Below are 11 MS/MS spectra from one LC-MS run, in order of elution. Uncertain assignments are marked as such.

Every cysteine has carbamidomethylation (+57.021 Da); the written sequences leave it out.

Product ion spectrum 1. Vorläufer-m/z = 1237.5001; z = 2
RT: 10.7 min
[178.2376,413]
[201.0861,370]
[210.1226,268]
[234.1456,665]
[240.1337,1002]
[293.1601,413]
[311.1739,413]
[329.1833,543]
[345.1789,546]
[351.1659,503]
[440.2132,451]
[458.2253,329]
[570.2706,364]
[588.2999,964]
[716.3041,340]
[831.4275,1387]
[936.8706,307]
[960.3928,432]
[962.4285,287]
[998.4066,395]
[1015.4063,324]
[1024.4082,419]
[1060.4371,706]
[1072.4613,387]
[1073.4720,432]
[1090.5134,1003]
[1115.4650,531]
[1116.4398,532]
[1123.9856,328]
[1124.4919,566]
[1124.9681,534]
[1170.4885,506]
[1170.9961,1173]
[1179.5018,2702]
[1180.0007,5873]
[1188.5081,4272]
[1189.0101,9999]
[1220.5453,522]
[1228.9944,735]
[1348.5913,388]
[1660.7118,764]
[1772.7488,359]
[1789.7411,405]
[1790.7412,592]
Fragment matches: 234.15 is y2, 240.13 is b2-H2O, 311.17 is b3-H2O, 329.18 is b3, 345.18 is y3-H2O, 440.21 is b4-H2O, 458.23 is b4, 588.30 is y5, 716.30 is b6, 831.43 is y7, 1024.41 is y19-H3PO4++, 1073.47 is y10-NH3, 1090.51 is y10, 1115.47 is b21-H3PO4++, 1123.99 is y21-H3PO4++, 1124.49 is y21-H3PO4++ 13C, 1188.51 is p-H3PO4++, 1189.01 is p-H3PO4++ 13C, 1228.99 is p-NH3++, 1348.59 is y12, 1660.71 is y16-H3PO4, 1789.74 is y17-H3PO4, 1790.74 is y17-H3PO4 13C
Rank 1: EKAEEEGGS[Phospho]EEEGSDRSPQESK [probable]
Order taken from the database: E1-A3, G7-E10, G13-D15, R16-S17, P18-E20, S21-K22

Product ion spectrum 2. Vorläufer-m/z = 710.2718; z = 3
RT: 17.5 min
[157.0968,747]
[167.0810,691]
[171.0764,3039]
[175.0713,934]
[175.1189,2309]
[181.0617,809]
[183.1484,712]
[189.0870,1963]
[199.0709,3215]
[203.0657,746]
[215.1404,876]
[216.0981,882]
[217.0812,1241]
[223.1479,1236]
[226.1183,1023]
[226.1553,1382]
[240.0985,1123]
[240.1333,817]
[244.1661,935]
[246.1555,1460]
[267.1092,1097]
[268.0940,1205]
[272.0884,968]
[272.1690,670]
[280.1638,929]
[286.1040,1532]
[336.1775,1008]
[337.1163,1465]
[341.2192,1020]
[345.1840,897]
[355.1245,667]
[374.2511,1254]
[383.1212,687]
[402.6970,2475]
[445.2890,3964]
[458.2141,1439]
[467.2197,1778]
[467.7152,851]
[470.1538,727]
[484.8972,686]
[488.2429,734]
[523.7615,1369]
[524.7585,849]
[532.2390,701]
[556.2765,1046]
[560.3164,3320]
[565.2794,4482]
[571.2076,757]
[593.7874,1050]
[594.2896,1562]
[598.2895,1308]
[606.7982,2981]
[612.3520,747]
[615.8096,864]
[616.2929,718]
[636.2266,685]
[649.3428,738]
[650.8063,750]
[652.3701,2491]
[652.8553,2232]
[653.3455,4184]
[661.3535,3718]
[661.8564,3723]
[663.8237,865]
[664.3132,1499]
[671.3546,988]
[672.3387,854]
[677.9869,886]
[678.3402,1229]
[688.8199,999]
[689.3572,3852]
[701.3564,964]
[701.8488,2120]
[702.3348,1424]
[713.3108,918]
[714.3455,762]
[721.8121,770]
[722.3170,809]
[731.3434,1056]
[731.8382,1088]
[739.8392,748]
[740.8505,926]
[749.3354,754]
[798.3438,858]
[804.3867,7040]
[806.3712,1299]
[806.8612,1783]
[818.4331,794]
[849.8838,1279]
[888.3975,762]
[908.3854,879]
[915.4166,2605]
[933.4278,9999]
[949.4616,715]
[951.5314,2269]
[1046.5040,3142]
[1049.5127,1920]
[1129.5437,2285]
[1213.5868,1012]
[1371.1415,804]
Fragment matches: 175.07 is internal SS, 175.12 is y1, 189.09 is a2, 199.07 is b2-H2O, 203.07 is internal SD, 216.10 is internal TN, 217.08 is b2, 223.15 is y4++, 246.16 is y2, 286.10 is b3-H2O, 336.18 is y6-H2O++, 345.18 is y6++, 374.25 is y3, 402.70 is y7++, 445.29 is y4, 458.21 is y8-H2O++, 467.22 is y8++, 523.76 is y9++, 560.32 is y5, 565.28 is y10-H3PO4++, 615.81 is y11-H3PO4++, 671.35 is y6-H2O, 672.34 is y6-NH3, 689.36 is y6, 721.81 is y12++, 722.32 is y12++ 13C, 804.39 is y7, 915.42 is y8-H2O, 933.43 is y8, 1046.50 is y9, 1129.54 is y10-H3PO4
Rank 1: ESSDS[Phospho]TNTT[Phospho]IEDEDAKAR [uncertain]; alternatively ESSDST[Phospho]NTT[Phospho]IEDEDAKAR [outside chance]; alternatively ESS[Phospho]DSTNTT[Phospho]IEDEDAKAR [outside chance]
Localization is not certain.

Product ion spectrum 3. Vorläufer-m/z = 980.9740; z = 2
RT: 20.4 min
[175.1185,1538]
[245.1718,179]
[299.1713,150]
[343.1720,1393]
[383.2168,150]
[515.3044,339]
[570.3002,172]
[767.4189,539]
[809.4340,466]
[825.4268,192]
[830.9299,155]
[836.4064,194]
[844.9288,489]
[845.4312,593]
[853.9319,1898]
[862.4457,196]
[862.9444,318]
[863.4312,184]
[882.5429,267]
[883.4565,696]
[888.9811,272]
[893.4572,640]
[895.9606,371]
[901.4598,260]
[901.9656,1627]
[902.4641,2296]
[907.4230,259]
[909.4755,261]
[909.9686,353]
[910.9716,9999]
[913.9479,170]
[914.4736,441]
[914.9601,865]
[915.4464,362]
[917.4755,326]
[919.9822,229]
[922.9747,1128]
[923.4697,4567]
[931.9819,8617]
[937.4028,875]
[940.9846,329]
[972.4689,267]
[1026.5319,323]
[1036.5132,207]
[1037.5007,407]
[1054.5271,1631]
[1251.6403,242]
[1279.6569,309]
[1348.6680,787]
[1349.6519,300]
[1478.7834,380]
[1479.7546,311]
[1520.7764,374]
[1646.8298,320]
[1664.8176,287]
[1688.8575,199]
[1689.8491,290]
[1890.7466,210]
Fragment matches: 175.12 is y1, 299.17 is internal QGI, 343.17 is b3, 515.30 is y4, 570.30 is b5, 809.43 is y7-H3PO4, 844.93 is b16-H3PO4++, 845.43 is b16-H3PO4++ 13C, 853.93 is y16-H3PO4++, 907.42 is y7, 931.98 is p-H3PO4++, 972.47 is p-NH3++, 1026.53 is a10, 1036.51 is b10-H2O, 1037.50 is b10-NH3, 1054.53 is b10, 1348.67 is b13-H3PO4, 1520.78 is y14-H3PO4, 1688.86 is b16-H3PO4, 1689.85 is b16-H3PO4 13C
Rank 1: RADLNQGIGEPQS[Phospho]PSRR [probable]
Order taken from the database: R1-D3, L4-N5, Q6-E10, P11-S13, P14-R16

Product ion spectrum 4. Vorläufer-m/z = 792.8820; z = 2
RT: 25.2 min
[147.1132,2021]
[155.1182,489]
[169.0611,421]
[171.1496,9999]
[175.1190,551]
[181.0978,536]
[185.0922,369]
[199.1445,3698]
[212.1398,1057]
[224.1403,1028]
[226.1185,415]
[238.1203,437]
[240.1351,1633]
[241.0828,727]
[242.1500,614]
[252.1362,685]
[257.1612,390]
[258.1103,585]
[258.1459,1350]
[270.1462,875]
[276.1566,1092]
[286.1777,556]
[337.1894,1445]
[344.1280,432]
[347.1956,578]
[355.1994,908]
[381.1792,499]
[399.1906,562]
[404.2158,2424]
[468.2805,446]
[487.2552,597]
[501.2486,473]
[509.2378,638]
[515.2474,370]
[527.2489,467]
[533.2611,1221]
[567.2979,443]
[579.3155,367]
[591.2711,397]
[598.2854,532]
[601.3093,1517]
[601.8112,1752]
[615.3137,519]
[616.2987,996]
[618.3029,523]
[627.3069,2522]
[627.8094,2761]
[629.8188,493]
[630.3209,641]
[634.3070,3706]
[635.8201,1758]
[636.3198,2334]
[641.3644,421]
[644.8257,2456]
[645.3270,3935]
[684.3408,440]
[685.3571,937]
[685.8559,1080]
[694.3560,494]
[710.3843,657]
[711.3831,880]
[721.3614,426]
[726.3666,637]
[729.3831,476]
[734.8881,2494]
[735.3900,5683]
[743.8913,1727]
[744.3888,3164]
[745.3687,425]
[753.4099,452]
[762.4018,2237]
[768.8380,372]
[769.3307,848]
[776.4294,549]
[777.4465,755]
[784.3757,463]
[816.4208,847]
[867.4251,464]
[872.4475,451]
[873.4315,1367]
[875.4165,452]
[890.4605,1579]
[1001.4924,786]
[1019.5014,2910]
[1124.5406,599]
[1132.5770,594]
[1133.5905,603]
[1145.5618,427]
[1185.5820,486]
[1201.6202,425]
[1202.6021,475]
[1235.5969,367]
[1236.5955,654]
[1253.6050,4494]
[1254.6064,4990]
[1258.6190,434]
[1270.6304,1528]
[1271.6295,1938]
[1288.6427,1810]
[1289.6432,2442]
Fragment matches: 147.11 is y1, 171.15 is a2, 199.14 is b2, 257.16 is internal QK, 258.11 is internal EQ, 258.15 is y2-H2O, 276.16 is y2, 286.18 is b3, 347.20 is y3, 355.20 is b4-H3PO4, 404.22 is y4, 468.28 is b5-H3PO4, 487.26 is internal EQKT, 501.25 is y9-H2O++, 515.25 is y5-H2O, 533.26 is y5, 601.31 is y11-H3PO4++, 601.81 is y11-H3PO4++ 13C, 616.30 is y6-H2O, 634.31 is y6, 644.83 is y12-H3PO4++, 694.36 is y13-H3PO4++, 743.89 is p-H3PO4++, 744.39 is y7-H2O, 745.37 is y7-NH3, 762.40 is y7, 784.38 is p-NH3++, 872.45 is y8-H2O, 873.43 is y8-NH3, 890.46 is y8, 1001.49 is y9-H2O, 1019.50 is y9, 1201.62 is y11-H3PO4, 1288.64 is y12-H3PO4, 1289.64 is y12-H3PO4 13C
Rank 1: VVSS[Phospho]IEQKTEGAEK [secure]
Order taken from the database: S4-I5

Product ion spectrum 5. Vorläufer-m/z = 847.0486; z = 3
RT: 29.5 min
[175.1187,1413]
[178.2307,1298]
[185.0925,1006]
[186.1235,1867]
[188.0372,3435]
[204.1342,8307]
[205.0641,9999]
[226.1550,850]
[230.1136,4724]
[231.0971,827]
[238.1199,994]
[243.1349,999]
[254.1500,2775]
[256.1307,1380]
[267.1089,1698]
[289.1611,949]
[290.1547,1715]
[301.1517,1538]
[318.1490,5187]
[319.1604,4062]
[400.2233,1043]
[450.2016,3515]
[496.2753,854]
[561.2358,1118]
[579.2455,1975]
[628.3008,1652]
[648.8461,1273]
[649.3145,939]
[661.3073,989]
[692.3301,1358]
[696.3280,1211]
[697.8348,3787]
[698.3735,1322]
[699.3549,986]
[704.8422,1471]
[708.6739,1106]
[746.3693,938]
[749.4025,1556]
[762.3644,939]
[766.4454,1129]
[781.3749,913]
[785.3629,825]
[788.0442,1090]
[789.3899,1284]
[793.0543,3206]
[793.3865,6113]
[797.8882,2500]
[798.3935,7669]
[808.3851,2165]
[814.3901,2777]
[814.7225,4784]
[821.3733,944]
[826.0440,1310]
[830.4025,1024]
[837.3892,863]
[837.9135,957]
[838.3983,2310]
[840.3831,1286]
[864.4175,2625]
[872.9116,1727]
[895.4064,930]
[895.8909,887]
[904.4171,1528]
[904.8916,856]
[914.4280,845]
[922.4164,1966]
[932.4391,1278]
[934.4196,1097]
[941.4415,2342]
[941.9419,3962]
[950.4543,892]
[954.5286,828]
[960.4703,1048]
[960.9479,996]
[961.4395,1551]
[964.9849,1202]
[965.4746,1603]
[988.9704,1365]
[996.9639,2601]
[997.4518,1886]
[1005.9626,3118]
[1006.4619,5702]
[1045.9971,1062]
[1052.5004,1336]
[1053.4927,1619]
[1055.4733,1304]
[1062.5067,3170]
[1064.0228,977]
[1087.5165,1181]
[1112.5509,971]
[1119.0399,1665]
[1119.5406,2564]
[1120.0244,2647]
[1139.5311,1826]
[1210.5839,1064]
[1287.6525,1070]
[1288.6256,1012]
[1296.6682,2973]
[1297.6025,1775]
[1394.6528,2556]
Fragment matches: 186.12 is y2-H2O, 204.13 is y2, 205.06 is b2, 254.15 is b3-CH4SO, 290.15 is a3, 301.15 is y3-H2O, 318.15 is b3, 319.16 is y3, 450.20 is y4, 496.28 is b5-CH4SO, 561.24 is y5-H2O, 579.25 is y5, 692.33 is y6, 696.33 is b13-H3PO4++, 808.39 is y15-H3PO4++, 814.39 is p-H3PO4+++, 814.72 is p-H3PO4+++ 13C, 821.37 is y7, 872.91 is y16-H3PO4++, 904.42 is y8-H2O, 922.42 is y8, 941.44 is y17-H3PO4++, 941.94 is y17-H3PO4++ 13C, 1005.96 is y18-H3PO4++, 1006.46 is y18-H3PO4++ 13C, 1062.51 is y19-H3PO4++, 1119.04 is y20-H3PO4++, 1119.54 is y10-H3PO4
Rank 1: GM[Oxidation]IIEHEGDRPAS[Phospho]KTEIEMDGK [probable]
Order taken from the database: G1-M2, I4-K14, G21-K22

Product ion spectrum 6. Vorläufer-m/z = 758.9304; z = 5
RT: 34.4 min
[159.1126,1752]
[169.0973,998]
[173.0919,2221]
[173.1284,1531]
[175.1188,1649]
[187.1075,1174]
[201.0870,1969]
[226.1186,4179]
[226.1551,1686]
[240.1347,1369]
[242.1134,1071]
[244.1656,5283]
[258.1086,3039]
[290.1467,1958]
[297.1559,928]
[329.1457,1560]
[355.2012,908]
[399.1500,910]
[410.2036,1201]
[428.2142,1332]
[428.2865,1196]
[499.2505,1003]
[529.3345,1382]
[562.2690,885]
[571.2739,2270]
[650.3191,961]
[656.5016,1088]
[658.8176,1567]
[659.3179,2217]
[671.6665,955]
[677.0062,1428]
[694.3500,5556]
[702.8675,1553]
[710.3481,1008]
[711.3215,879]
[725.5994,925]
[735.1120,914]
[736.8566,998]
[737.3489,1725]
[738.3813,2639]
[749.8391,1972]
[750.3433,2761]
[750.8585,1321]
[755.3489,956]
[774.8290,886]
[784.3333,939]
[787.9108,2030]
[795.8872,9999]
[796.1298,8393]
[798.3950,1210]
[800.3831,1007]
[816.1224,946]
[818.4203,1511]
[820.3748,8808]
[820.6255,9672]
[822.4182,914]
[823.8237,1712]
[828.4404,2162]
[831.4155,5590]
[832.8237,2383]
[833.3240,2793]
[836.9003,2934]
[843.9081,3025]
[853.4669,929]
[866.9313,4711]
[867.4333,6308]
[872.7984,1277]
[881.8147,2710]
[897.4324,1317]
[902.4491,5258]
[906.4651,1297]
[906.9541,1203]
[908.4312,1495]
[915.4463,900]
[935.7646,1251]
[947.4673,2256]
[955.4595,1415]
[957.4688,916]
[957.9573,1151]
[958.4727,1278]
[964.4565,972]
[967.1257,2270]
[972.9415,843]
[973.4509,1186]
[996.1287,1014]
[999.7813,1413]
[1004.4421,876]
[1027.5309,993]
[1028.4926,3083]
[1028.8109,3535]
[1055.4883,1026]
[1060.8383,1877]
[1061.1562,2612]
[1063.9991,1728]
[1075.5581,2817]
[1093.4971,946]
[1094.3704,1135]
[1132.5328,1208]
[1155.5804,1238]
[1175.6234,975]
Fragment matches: 173.09 is a2, 201.09 is b2, 226.16 is y2-H2O, 244.17 is y2, 258.11 is b3, 297.16 is internal PQA, 329.15 is b4, 571.27 is internal PKESE, 677.01 is y19+++, 694.35 is y12-NH3++, 702.87 is y12++, 738.38 is y13++, 795.89 is y14++, 818.42 is y7, 822.42 is y15-H2O++, 831.42 is y15++, 832.82 is b16-H3PO4++, 833.32 is b16-H3PO4++ 13C, 866.93 is y16++, 867.43 is y16++ 13C, 872.80 is b16-H2O++, 881.81 is b16++, 902.45 is y17++, 947.47 is y8, 957.47 is y18-H2O++, 957.96 is y18-NH3++, 1075.56 is y9, 1094.37 is b11-H3PO4
Rank 1: AEGAGT[Phospho]EEEGT[Phospho]PKESEPQAAADATEVKESTEEKPK [favoured]; alternatively AEGAGTEEEGT[Phospho]PKES[Phospho]EPQAAADATEVKESTEEKPK [outside chance]; alternatively AEGAGT[Phospho]EEEGTPKES[Phospho]EPQAAADATEVKESTEEKPK [outside chance]
Localization is not certain.

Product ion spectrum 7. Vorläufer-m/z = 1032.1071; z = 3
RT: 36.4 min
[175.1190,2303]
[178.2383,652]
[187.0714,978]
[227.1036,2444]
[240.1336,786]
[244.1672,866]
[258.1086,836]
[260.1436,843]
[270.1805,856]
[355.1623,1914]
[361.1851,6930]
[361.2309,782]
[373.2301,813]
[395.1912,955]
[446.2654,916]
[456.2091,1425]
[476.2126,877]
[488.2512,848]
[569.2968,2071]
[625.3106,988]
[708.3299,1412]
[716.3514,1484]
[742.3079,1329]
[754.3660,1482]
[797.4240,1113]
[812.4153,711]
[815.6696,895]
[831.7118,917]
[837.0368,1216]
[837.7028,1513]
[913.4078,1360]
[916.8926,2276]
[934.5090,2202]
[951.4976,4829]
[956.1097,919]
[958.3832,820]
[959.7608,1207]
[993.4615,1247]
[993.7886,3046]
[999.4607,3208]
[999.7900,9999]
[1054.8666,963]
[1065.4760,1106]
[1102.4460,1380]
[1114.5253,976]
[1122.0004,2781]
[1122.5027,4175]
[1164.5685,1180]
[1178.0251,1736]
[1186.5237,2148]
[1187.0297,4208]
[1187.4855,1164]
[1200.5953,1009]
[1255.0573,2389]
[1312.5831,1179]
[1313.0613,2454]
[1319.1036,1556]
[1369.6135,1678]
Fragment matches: 175.12 is y1, 258.11 is internal EAG, 260.14 is b2, 361.19 is y3, 373.23 is b3, 476.21 is y4, 488.25 is b4, 625.31 is b5, 742.31 is y6, 754.37 is b6, 916.89 is y17++, 958.38 is y8, 999.46 is p-H3PO4+++, 999.79 is p-H3PO4+++ 13C, 1102.45 is y10, 1122.00 is y21-H3PO4++, 1122.50 is y21-H3PO4++ 13C, 1164.57 is b10-H3PO4, 1186.52 is y22-H3PO4++, 1187.03 is y22-H3PO4++ 13C, 1255.06 is y23-H3PO4++, 1312.58 is y24-H3PO4++
Rank 1: MKLDHELS[Phospho]LDRESEAGTGSSEHEDGER [probable]
Order taken from the database: M1-K2, L7-D10, R11-T17, G18-S19, S20-E21, H22-E23, G25-E26

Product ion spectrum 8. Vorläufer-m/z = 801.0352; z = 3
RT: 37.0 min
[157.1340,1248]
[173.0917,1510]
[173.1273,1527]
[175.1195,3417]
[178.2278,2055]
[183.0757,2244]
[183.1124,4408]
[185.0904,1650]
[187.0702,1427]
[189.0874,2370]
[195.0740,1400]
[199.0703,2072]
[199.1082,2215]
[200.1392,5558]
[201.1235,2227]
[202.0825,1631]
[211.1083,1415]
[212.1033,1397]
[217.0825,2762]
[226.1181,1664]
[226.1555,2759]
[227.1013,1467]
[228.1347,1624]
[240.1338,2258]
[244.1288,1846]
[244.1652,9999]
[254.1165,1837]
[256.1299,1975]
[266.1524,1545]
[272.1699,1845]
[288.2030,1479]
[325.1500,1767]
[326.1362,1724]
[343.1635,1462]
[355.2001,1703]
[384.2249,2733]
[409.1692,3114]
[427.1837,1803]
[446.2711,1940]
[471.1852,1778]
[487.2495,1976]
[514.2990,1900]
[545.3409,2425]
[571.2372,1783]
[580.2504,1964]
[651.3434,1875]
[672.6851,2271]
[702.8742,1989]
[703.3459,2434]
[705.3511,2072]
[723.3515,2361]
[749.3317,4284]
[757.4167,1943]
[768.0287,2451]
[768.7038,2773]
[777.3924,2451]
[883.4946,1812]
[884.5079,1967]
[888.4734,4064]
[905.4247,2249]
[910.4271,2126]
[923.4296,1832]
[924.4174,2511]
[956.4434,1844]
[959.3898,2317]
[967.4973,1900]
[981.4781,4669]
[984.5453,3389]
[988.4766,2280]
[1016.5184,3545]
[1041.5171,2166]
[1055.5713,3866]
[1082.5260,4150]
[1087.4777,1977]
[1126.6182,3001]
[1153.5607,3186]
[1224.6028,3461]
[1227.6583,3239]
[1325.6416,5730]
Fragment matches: 200.14 is a2, 211.11 is b2-NH3, 226.12 is internal TAA-H2O, 226.16 is y2-H2O, 228.13 is b2, 244.13 is internal TAA, 244.17 is y2, 325.15 is b3-H2O, 326.14 is b3-NH3, 343.16 is b3, 384.22 is y4-H3PO4, 427.18 is b4-NH3, 883.49 is y9-H3PO4, 910.43 is y8, 959.39 is b9-H2O, 981.48 is y9, 984.55 is y10-H3PO4, 1055.57 is y11-H3PO4, 1082.53 is y10, 1087.48 is y21++, 1126.62 is y12-H3PO4, 1153.56 is y11, 1224.60 is y12, 1227.66 is y13-H3PO4, 1325.64 is y13
Rank 1: QVDTEEAGM[Oxidation]VTAATASNVKAS[Phospho]PK [probable]
Order taken from the database: Q1-V2, T4-V10, S16-S21, P22-K23

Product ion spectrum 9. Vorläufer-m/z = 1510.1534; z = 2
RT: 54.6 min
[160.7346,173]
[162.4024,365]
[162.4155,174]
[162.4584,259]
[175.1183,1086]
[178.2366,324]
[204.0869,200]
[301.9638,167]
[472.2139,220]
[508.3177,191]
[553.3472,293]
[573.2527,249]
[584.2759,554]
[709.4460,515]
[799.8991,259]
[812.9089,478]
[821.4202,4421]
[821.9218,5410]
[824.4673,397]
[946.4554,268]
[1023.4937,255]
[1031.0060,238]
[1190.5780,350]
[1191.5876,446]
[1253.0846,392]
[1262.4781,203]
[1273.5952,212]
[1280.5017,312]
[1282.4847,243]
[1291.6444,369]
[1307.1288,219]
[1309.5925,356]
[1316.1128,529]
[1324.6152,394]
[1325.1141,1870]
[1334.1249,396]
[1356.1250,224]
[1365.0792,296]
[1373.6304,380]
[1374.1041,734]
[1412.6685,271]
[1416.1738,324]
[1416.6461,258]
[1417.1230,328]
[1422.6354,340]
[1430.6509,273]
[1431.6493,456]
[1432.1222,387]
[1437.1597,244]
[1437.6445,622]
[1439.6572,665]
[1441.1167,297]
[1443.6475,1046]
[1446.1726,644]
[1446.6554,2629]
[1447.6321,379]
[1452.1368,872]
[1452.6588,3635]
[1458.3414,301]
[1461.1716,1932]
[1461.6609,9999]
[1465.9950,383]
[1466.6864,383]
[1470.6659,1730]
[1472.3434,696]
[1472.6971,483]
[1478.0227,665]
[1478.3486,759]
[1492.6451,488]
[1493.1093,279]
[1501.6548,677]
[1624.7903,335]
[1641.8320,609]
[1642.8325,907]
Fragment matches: 175.12 is y1, 472.21 is y3, 573.25 is y4, 946.46 is y7, 1190.58 is y9, 1191.59 is y9 13C, 1273.60 is y10-H2O, 1280.50 is b15-H3PO4, 1291.64 is y10, 1324.62 is y25-H3PO4++, 1365.08 is y25-NH3++, 1374.10 is b27-H3PO4++, 1461.17 is p-H3PO4++, 1501.65 is p-NH3++, 1624.79 is y13-NH3, 1641.83 is y13, 1642.83 is y13 13C
Rank 1: ASDSGPSSSSSSSSS[Phospho]PPRTPFPYITCHR [uncertain]; alternatively ASDS[Phospho]GPSSSSSSSSSPPRTPFPYITCHR [outside chance]
Localization is not certain.

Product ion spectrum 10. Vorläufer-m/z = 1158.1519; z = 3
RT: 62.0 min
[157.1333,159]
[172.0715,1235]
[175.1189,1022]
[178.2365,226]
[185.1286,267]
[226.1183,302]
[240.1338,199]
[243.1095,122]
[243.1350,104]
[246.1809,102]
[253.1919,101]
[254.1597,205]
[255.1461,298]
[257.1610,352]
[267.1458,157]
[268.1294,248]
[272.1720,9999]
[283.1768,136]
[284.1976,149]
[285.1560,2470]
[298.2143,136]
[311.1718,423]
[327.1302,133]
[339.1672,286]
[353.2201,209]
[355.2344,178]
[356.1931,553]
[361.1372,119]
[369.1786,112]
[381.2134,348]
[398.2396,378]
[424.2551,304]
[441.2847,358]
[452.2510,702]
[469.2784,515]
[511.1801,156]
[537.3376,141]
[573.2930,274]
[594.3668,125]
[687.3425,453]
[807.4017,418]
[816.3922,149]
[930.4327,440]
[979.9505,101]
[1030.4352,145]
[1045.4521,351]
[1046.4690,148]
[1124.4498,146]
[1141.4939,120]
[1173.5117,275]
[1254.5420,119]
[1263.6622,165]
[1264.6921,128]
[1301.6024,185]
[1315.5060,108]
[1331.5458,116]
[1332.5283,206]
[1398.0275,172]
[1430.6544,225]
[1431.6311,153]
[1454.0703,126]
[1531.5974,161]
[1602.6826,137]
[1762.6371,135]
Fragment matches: 157.13 is internal LA-CO, 172.07 is b2, 175.12 is y1, 185.13 is internal LA, 243.14 is internal IE, 254.16 is y2-H2O, 255.15 is y2-NH3, 257.16 is a3, 267.15 is b3-H2O, 268.13 is b3-NH3, 272.17 is y2, 284.20 is internal GIL, 285.16 is b3, 298.21 is internal ILA, 355.23 is internal GILA, 381.21 is b4-NH3, 398.24 is b4, 441.28 is a5, 452.25 is b5-NH3, 469.28 is b5, 687.34 is y6, 816.39 is y7, 930.43 is y8, 1045.45 is y9, 1124.45 is y20-NH3++, 1173.51 is y10, 1301.60 is y11, 1332.53 is y25-H3PO4++, 1430.65 is y12, 1602.68 is y14
Rank 1: NGILAIEGTGS[Phospho]DVDDDMSGDEKQDNESNVDPR [outside chance]; alternatively NGILAIEGTGSDVDDDMS[Phospho]GDEKQDNESNVDPR [outside chance]; alternatively NGILAIEGT[Phospho]GSDVDDDMSGDEKQDNESNVDPR [outside chance]
Localization is not certain.

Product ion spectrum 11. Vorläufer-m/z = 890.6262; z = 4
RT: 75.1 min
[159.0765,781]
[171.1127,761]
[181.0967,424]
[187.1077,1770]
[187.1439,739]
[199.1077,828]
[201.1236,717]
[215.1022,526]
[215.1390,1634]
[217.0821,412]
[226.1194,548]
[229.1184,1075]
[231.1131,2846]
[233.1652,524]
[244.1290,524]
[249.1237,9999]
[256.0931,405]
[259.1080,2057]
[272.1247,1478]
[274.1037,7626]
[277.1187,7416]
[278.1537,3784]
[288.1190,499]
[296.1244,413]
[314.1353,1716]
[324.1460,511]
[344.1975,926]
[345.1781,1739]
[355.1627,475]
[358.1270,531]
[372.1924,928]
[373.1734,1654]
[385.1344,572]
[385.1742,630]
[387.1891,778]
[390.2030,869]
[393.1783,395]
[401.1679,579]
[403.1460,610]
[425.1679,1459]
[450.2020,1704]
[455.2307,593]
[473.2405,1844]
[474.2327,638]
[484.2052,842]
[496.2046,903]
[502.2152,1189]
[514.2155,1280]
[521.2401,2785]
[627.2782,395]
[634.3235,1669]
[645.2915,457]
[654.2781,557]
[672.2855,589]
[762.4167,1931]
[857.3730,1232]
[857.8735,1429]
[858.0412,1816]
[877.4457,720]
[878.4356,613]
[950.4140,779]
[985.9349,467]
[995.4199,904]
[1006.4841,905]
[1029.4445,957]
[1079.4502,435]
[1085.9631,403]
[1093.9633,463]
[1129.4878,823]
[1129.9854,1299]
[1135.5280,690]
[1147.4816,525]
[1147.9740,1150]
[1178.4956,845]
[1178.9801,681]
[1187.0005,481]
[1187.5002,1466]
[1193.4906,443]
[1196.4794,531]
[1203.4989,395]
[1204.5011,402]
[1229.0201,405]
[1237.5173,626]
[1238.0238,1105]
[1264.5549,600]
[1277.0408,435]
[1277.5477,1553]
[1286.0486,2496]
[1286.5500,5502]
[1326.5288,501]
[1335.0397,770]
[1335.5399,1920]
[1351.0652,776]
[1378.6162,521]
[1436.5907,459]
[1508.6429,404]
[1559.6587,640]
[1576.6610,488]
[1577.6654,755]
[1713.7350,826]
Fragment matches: 159.08 is internal TG, 171.11 is internal PT-CO, 181.10 is internal PT-H2O, 187.11 is internal DV-CO, 187.14 is internal IT-CO, 199.11 is internal PT, 201.12 is internal VE-CO, 215.10 is internal DV, 215.14 is internal IT, 217.08 is internal TD, 229.12 is internal VE, 244.13 is internal DK, 249.12 is a2, 256.09 is internal TGD-H2O, 259.11 is b2-H2O, 272.12 is internal GDV, 274.10 is internal TGD, 277.12 is b2, 278.15 is y2, 288.12 is internal TDA, 296.12 is internal PTD-H2O, 314.14 is internal PTD, 324.15 is internal WH, 355.16 is internal EDK-H2O, 372.19 is b3-H2O, 373.17 is internal EDK, 385.17 is internal PTDA, 387.19 is internal ITGD, 390.20 is b3, 393.18 is y3, 401.17 is internal GDVE, 403.15 is internal DAES, 450.20 is y4, 473.24 is b4-H2O, 502.22 is internal EEDK, 514.22 is internal PTDAE, 521.24 is y5, 634.32 is y6, 645.29 is b6-H2O, 762.42 is y7, 857.37 is y15-H3PO4++, 857.87 is y15-H3PO4++ 13C, 877.45 is y8, 950.41 is y16-H3PO4++, 985.93 is y17-H3PO4++, 1006.48 is y9, 1029.44 is y18-H3PO4++, 1093.96 is y19-H3PO4++, 1129.49 is y20-H3PO4++, 1129.99 is y20-H3PO4++ 13C, 1135.53 is y10, 1187.00 is y21-H3PO4++, 1237.52 is y22-H3PO4++, 1238.02 is y22-H3PO4++ 13C, 1286.05 is y23-H3PO4++, 1286.55 is y23-H3PO4++ 13C, 1326.53 is y23-NH3++, 1335.04 is y23++, 1335.54 is y23++ 13C, 1378.62 is y12, 1713.74 is y15-H3PO4
Rank 1: EFITGDVEPTDAESAWHS[Phospho]ENEEEDKLAGDMK [secure]
Order taken from the database: E1-F2, T4-E8, P9-E19, N20-E21, M30-K31

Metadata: The origin of the sample is Mus musculus. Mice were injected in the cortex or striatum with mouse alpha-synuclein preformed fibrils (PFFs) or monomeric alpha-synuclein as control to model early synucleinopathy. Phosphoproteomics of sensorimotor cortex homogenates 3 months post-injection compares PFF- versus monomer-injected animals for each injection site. Sample conditions: strain: C57; material: sensorimotor cortex homogenate; treatment: monomeric alpha-synuclein (control); time: 3 months post-injection; extract: phosphopeptide enrichment (PolyMAC). Cleaved with trypsin. Instrument: Orbitrap Fusion Lumos, HCD.